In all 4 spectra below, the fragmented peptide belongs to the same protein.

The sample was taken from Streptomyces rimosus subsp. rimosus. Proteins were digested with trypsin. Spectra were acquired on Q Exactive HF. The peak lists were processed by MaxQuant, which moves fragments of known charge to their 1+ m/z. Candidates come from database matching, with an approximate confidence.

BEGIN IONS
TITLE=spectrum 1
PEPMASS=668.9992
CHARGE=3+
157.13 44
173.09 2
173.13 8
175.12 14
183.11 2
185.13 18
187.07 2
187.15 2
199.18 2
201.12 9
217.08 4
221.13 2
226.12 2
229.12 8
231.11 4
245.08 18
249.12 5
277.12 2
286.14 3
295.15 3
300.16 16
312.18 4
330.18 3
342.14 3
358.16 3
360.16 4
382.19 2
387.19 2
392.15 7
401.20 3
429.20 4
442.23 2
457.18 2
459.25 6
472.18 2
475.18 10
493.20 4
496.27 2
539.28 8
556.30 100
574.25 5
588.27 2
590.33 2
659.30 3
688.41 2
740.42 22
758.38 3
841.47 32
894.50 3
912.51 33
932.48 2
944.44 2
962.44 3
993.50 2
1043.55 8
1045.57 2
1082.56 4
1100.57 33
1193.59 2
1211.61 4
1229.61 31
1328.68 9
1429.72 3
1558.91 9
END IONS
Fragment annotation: 157.13: a2, 173.09: int AT, 173.13: int TV-CO, 175.12: y1, 183.11: int TV-H2O, 185.13: b2, 187.07: int EG, 201.12: int TV, 217.08: int DE-CO, 221.13: int FT-CO, 229.12: int LD, 231.11: int FT-H2O, 245.08: int DE, 249.12: int FT, 277.12: int EF, 286.14: int VEG, 295.15: y2-NH3, 300.16: b3, 312.18: y2, 358.16: int LDE, 382.19: int PFH, 392.15: int DEF, 401.20: a4, 429.20: b4, 459.25: y3, 493.20: int DEFT, 539.28: y4-NH3, 556.30: y4, 659.30: b6-H2O, 740.42: y6, 841.47: y7, 894.50: y8-H2O, 912.51: y8, 944.44: b9-H2O, 962.44: b9, 1043.55: y9, 1082.56: y10-H2O, 1100.57: y10, 1211.61: y11-H2O, 1229.61: y11, 1328.68: y12, 1429.72: y13
Proposed sequence: ALDEFTVEGMATAIPFHR
Confidence in the match: firm, 99%
Other candidates: nothing close

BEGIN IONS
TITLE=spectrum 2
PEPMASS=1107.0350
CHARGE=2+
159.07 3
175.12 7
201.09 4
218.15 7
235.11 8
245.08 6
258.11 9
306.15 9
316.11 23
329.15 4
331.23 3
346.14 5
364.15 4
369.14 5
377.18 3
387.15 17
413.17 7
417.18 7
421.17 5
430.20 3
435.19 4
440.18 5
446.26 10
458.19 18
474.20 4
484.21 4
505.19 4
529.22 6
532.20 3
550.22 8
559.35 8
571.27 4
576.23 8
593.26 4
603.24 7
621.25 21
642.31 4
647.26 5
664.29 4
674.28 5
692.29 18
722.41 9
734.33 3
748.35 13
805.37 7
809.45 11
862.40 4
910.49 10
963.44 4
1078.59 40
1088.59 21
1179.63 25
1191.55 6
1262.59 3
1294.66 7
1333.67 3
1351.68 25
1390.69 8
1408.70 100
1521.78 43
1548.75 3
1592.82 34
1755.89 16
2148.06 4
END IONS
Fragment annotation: 201.09: int EA, 218.15: y2, 235.11: int AY, 245.08: int DE, 258.11: b3, 306.15: int AYA, 316.11: int ADE, 331.23: y3, 346.14: int EAY-H2O, 364.15: int EAY, 369.14: b4-H2O, 387.15: b4, 430.20: a5, 435.19: int EAYA, 440.18: b5-H2O, 446.26: y4, 458.19: b5, 559.35: y5, 593.26: a6, 603.24: b6-H2O, 621.25: b6, 664.29: a7, 674.28: b7-H2O, 692.29: b7, 722.41: y6, 805.37: b8, 809.45: y7, 862.40: b9, 910.49: y8, 1078.59: y10, 1179.63: y11, 1294.66: y12, 1333.67: y13-H2O, 1351.68: y13, 1390.69: y14-H2O, 1408.70: y14, 1521.78: y15, 1592.82: y16, 1755.89: y17
Proposed sequence: AADEAYALGGDTPATSYLDIAK
Confidence in the match: firm, 99%
Other candidates: nothing close

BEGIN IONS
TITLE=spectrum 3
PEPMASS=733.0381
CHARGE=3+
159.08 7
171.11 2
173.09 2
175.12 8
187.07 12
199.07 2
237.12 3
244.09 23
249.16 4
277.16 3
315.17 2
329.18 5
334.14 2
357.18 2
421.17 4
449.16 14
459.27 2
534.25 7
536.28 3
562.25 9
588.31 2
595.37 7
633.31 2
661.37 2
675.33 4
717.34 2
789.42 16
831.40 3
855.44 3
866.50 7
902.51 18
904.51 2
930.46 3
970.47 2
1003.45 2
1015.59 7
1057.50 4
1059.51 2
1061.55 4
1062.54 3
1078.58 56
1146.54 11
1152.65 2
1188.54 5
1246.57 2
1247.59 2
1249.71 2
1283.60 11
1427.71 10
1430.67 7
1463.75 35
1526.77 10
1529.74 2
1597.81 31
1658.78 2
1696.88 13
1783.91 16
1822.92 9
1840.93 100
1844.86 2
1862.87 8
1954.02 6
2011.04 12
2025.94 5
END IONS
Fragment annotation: 159.08: a2, 171.11: int GI, 175.12: y1, 187.07: b2, 244.09: b3, 315.17: int GIGS, 329.18: a4, 357.18: b4, 595.37: y5, 866.50: y7, 1061.55: y9-NH3, 1078.58: y9, 1427.71: y12, 1526.77: y13, 1597.81: y14, 1696.88: y15, 1783.91: y16, 1822.92: y17-H2O, 1840.93: y17, 1954.02: y18, 2011.04: y19
Proposed sequence: DAGIGSVAVYADPDRDALHVR
Confidence in the match: firm, 99%
Other candidates: nothing close

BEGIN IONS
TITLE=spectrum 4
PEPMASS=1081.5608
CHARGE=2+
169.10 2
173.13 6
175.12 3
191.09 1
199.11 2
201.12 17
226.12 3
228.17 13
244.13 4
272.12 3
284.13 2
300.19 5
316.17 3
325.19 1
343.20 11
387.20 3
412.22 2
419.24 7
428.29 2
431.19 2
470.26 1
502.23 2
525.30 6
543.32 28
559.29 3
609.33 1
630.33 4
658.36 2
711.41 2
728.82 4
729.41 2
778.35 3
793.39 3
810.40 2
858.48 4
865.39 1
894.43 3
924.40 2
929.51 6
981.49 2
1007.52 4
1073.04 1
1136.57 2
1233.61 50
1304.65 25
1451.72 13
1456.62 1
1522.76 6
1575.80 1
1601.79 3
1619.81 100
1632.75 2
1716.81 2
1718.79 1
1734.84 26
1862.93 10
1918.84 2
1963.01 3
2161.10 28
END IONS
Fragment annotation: 169.10: int PA, 173.13: a2, 175.12: y1, 201.12: b2, 228.17: int VK, 244.13: int KD, 284.13: int DPA, 300.19: b3, 316.17: int PAF, 343.20: int VKD, 387.20: int PAFA, 412.22: int KDPA, 419.24: y3, 428.29: b4, 431.19: int DPAF, 525.30: b5-H2O, 543.32: b5, 711.41: b7, 793.39: y7, 810.40: y15++, 858.48: b8, 894.43: y8, 929.51: b9, 1007.52: y9, 1073.04: precursor-NH3++, 1136.57: y10, 1233.61: y11, 1304.65: y12, 1451.72: y13, 1522.76: y14, 1601.79: y15-H2O, 1619.81: y15, 1716.81: y16-H2O, 1734.84: y16, 1862.93: y17
Proposed sequence: TVVKDPAFAPELTGSTEPFR
Confidence in the match: firm, 99%
Other candidates: nothing close

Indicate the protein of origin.
biotin carboxylase (accC, A0ABY3YZE2).

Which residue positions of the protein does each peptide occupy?
DAGIGSVAVYADPDRDALHVR (22-42), AADEAYALGGDTPATSYLDIAK (43-64), ALDEFTVEGMATAIPFHR (403-420), TVVKDPAFAPELTGSTEPFR (421-440).

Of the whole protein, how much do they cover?
The covered part amounts to 81 of 589 residues (14%).